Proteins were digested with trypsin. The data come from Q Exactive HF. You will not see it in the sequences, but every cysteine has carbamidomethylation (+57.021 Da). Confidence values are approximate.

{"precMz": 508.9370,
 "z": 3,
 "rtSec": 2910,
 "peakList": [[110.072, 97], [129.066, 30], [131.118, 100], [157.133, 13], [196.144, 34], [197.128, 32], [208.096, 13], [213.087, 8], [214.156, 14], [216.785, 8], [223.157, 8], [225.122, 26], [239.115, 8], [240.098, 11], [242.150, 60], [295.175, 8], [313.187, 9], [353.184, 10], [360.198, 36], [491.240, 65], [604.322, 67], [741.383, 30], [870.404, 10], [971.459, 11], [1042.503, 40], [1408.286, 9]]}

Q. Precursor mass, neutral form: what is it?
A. With 1.00728 as the proton mass, (m/z − 1.00728) × 3 = 1523.789 Da.

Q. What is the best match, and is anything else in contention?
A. LQQLATEHLMGARG
Posterior probability: 99%

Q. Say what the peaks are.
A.
360.198 → y4
491.240 → y5
604.322 → y6
741.383 → y7
971.459 → y9
1042.503 → y10
242.150 → b2
225.122 → b2-NH3
353.184 → b3-NH3
214.156 → a2
129.066 → internal GA
313.187 → internal QLA
110.072 → Imm-H

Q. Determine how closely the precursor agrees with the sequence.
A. m/z (calc) = 508.9366; error = +0.9 ppm.